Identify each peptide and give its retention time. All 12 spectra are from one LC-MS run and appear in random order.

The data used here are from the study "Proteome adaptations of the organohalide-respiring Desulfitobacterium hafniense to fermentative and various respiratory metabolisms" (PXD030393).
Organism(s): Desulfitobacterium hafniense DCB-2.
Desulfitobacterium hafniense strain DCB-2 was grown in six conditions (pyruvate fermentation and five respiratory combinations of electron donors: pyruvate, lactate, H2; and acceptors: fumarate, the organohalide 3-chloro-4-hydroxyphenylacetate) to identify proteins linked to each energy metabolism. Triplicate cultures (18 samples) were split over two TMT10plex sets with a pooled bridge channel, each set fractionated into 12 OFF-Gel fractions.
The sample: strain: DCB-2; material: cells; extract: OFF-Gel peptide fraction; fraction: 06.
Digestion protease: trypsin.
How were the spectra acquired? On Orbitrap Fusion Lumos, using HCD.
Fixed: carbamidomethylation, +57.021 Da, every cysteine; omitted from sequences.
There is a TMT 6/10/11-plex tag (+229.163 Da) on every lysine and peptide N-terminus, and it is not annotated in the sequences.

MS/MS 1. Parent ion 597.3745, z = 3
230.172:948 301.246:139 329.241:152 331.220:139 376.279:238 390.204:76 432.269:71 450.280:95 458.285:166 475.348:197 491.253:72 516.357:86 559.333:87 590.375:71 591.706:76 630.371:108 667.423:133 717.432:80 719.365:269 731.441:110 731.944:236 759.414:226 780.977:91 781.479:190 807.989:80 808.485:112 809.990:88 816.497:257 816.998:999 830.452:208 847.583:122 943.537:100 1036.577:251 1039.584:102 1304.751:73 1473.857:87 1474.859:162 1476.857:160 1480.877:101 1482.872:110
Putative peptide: VETAEAINKK
Probability correct: 0.99
Explained peaks: 230.17 intact tag | 301.25 a1 | 329.24 b1 | 376.28 y1 | 458.29 b2 | 516.36 y5 2+ | 559.33 b3 | 591.71 prec-NH3 3+ | 630.37 b4 | 731.44 y9 2+ | 759.41 b5 | 830.45 b6 | 847.58 y3 | 943.54 b7
Recorded at 68.2 min

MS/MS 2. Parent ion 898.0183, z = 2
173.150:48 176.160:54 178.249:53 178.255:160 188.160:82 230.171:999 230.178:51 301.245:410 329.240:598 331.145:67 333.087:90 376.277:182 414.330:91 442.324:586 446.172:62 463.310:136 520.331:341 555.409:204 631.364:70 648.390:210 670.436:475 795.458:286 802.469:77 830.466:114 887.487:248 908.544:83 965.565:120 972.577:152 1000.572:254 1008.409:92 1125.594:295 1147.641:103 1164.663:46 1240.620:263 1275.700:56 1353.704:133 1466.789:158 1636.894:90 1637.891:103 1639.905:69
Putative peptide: VLIDCGLFQGSK
Probability correct: 0.99
Explained peaks: 230.17 intact tag | 301.25 a1 | 329.24 b1 | 331.15 internal CGL | 333.09 internal DCG | 376.28 y1 | 414.33 a2 | 442.32 b2 | 446.17 internal IDCG | 463.31 y2 | 520.33 y3 | 555.41 b3 | 631.36 y4-NH3 | 648.39 y4 | 670.44 b4 | 795.46 y5 | 802.47 a5 | 830.47 b5 | 887.49 b6 | 908.54 y6 | 965.57 y7 | 972.58 a7 | 1000.57 b7 | 1125.59 y8 | 1147.64 b8 | 1240.62 y9 | 1275.70 b9 | 1353.70 y10 | 1466.79 y11
Recorded at 104.3 min

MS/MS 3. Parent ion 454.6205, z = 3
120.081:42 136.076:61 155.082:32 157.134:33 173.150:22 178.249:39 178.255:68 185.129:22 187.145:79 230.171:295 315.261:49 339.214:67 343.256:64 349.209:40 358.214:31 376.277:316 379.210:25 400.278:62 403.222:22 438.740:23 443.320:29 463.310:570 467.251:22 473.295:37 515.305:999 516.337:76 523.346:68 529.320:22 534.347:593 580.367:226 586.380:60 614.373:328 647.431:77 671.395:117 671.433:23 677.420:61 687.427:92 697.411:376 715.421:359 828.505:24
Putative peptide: IGDVTIASK
Probability correct: 0.99
Explained peaks: 157.13 internal IA-CO | 185.13 internal IA | 230.17 intact tag | 315.26 a1 | 343.26 b1 | 376.28 y1 | 400.28 b2 | 463.31 y2 | 515.31 b3 | 516.34 y3-H2O | 534.35 y3 | 586.38 a4 | 614.37 b4 | 647.43 y4 | 687.43 a5 | 697.41 b5-H2O | 715.42 b5 | 828.51 b6
Recorded at 83.4 min

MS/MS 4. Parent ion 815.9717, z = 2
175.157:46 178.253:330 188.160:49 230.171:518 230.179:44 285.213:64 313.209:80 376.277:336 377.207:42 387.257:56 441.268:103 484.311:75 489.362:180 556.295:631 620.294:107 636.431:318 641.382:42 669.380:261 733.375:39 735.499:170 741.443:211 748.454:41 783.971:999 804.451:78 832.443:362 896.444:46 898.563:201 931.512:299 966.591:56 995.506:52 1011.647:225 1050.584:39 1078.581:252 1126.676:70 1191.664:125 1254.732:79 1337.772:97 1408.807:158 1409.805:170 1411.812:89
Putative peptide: M(ox)QDIYVFLK
Probability correct: 0.99
Explained peaks: 230.17 intact tag | 376.28 y1 | 377.21 b1 | 441.27 y5-NH3 2+ | 489.36 y2 | 556.30 b3-CH4SO | 620.29 b3 | 636.43 y3 | 669.38 b4-CH4SO | 733.38 b4 | 735.50 y4 | 783.97 prec-CH4SO 2+ | 832.44 b5-CH4SO | 896.44 b5 | 898.56 y5 | 931.51 b6-CH4SO | 995.51 b6 | 1011.65 y6 | 1078.58 b7-CH4SO | 1126.68 y7 | 1191.66 b8-CH4SO | 1254.73 y8
Recorded at 103.5 min

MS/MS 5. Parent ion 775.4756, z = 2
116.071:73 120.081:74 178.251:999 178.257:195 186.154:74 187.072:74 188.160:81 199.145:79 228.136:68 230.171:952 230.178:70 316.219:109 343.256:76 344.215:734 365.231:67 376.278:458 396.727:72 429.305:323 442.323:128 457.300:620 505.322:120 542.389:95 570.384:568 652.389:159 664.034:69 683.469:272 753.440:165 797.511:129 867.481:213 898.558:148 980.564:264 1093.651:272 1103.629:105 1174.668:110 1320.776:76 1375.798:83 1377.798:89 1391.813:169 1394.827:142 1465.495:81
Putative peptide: NILLNTFEK
Probability correct: 0.99
Explained peaks: 120.08 Imm-F | 228.14 internal LN | 230.17 intact tag | 316.22 a1 | 344.22 b1 | 376.28 y1 | 429.31 a2 | 457.30 b2 | 505.32 y2 | 542.39 a3 | 570.38 b3 | 652.39 y3 | 683.47 b4 | 753.44 y4 | 797.51 b5 | 867.48 y5 | 898.56 b6 | 980.56 y6 | 1093.65 y7 | 1174.67 b8
Recorded at 101.8 min

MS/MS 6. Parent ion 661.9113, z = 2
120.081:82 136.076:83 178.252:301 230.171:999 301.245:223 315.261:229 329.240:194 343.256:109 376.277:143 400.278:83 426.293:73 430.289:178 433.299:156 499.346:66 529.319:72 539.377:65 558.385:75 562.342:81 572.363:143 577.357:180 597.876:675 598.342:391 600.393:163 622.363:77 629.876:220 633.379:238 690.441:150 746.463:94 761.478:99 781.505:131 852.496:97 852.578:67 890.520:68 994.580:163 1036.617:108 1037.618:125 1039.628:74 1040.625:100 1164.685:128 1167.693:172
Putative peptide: VTFLAEGK
Probability correct: 0.99
Explained peaks: 120.08 Imm-F | 230.17 intact tag | 301.25 a1 | 329.24 b1 | 376.28 y1 | 430.29 b2 | 433.30 y2 | 562.34 y3 | 577.36 b3 | 633.38 y4 | 690.44 b4 | 746.46 y5 | 761.48 b5 | 890.52 b6 | 994.58 y7
Recorded at 89.7 min

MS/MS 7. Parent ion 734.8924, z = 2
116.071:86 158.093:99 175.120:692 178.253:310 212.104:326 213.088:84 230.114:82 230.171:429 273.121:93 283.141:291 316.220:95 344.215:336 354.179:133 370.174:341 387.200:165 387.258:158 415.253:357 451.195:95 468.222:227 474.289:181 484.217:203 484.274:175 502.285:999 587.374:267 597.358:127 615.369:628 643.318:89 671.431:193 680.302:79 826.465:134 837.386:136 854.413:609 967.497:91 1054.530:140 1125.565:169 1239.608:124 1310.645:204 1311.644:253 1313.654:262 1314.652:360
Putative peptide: NASIPNAANPDR
Probability correct: 0.99
Explained peaks: 158.09 y1-NH3 | 175.12 y1 | 212.10 internal PN | 213.09 internal PD | 230.17 intact tag | 273.12 y2-NH3 | 283.14 internal PNA | 316.22 a1 | 344.22 b1 | 354.18 internal PNAA | 370.17 y3-NH3 | 387.20 y3 | 387.26 a2 | 415.25 b2 | 468.22 internal PNAAN | 474.29 a3 | 484.22 y4-NH3 | 484.27 b3-H2O | 502.29 b3 | 587.37 a4 | 597.36 b4-H2O | 615.37 b4 | 643.32 y6 | 826.47 b6 | 837.39 y8-NH3 | 854.41 y8 | 967.50 y9 | 1054.53 y10 | 1125.57 y11
Recorded at 59.3 min

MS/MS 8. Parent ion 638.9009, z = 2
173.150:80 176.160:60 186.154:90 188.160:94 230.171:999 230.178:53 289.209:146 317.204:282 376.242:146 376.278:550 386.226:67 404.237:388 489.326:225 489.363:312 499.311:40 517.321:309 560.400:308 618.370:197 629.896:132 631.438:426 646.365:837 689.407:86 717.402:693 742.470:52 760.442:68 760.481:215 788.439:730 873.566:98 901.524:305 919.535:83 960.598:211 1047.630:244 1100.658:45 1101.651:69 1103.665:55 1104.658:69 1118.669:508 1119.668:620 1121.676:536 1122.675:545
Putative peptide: SSLEAALK
Probability correct: 0.99
Explained peaks: 230.17 intact tag | 289.21 a1 | 317.20 b1 | 376.24 a2 | 376.28 y1 | 386.23 b2-H2O | 404.24 b2 | 489.33 a3 | 489.36 y2 | 499.31 b3-H2O | 517.32 b3 | 560.40 y3 | 618.37 a4 | 629.90 prec-H2O 2+ | 631.44 y4 | 646.37 b4 | 689.41 a5 | 717.40 b5 | 742.47 y5-H2O | 760.44 a6 | 760.48 y5 | 788.44 b6 | 873.57 y6 | 901.52 b7 | 960.60 y7
Recorded at 80.4 min

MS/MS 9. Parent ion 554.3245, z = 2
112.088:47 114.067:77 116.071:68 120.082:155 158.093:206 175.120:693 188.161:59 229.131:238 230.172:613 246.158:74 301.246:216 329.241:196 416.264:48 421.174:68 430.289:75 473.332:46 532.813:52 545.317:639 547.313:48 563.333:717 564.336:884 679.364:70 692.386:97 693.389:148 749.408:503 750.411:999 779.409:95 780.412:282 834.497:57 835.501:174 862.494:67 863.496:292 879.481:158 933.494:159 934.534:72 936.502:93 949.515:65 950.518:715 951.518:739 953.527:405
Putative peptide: VTDFGIAR
Probability correct: 0.99
Explained peaks: 112.09 Imm-R-NH3 | 120.08 Imm-F | 158.09 y1-NH3 | 175.12 y1 | 229.13 y2-NH3 | 230.17 intact tag | 246.16 y2 | 301.25 a1 | 329.24 b1 | 416.26 y4 | 421.17 internal TDFG | 430.29 b2 | 545.32 b3 | 563.33 y5 | 692.39 b4 | 749.41 b5 | 779.41 y7 | 834.50 a6 | 862.49 b6
Recorded at 80.3 min

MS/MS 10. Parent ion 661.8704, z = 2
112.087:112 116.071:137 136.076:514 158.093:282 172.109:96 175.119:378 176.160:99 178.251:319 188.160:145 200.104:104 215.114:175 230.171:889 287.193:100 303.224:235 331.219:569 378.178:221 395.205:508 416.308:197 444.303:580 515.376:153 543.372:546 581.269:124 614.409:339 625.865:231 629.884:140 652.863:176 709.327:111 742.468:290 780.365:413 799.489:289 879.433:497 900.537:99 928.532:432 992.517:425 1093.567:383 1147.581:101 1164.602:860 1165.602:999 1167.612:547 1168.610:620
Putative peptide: TIVAQGEYGR
Probability correct: 0.99
Explained peaks: 112.09 Imm-R-NH3 | 136.08 Imm-Y | 158.09 y1-NH3 | 172.11 internal AQ-CO | 175.12 y1 | 200.10 internal AQ | 215.11 y2-NH3 | 230.17 intact tag | 303.22 a1 | 331.22 b1 | 378.18 y3-NH3 | 395.21 y3 | 416.31 a2 | 444.30 b2 | 515.38 a3 | 543.37 b3 | 581.27 y5 | 614.41 b4 | 652.86 prec-H2O 2+ | 709.33 y6 | 742.47 b5 | 780.37 y7 | 799.49 b6 | 879.43 y8 | 900.54 a7 | 928.53 b7 | 992.52 y9
Recorded at 64.0 min

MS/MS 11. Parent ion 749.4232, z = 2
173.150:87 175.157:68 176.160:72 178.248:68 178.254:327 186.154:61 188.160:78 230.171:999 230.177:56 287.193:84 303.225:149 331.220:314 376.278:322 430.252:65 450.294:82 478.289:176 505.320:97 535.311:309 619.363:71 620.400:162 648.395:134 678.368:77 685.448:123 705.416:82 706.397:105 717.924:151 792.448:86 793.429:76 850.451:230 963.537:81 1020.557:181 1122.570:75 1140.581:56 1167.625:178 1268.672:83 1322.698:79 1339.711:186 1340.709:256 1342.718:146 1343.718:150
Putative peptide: TFGIGSSNEK
Probability correct: 0.99
Explained peaks: 230.17 intact tag | 303.23 a1 | 331.22 b1 | 376.28 y1 | 450.29 a2 | 478.29 b2 | 505.32 y2 | 535.31 b3 | 619.36 y3 | 620.40 a4 | 648.40 b4 | 705.42 b5 | 706.40 y4 | 792.45 b6 | 793.43 y5 | 850.45 y6 | 963.54 y7 | 1020.56 y8 | 1122.57 b9 | 1167.63 y9
Recorded at 74.7 min

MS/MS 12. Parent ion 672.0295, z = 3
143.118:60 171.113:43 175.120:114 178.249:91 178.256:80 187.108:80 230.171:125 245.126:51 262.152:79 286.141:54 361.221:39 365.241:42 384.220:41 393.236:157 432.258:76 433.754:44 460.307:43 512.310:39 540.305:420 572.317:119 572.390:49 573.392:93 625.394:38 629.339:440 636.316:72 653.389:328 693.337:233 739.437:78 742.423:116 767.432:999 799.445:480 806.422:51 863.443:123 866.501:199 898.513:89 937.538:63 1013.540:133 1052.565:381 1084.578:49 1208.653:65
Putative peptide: YFLNVADVGLGGM(ox)AVSR
Probability correct: 0.99
Explained peaks: 143.12 internal VA-CO | 171.11 internal VA | 175.12 y1 | 187.11 internal VS | 230.17 intact tag | 245.13 y2-NH3 | 262.15 y2 | 286.14 internal VAD | 361.22 y3 | 365.24 a1 | 393.24 b1 | 432.26 y4 | 512.31 a2 | 540.31 b2 | 572.32 y6-CH4SO | 625.39 a3 | 629.34 y7-CH4SO | 636.32 y6 | 653.39 b3 | 693.34 y7 | 739.44 a4 | 742.42 y8-CH4SO | 767.43 b4 | 799.45 y9-CH4SO | 806.42 y8 | 863.44 y9 | 866.50 b5 | 898.51 y10-CH4SO | 937.54 b6 | 1013.54 y11-CH4SO | 1052.57 b7 | 1084.58 y12-CH4SO | 1208.65 b9
Recorded at 108.7 min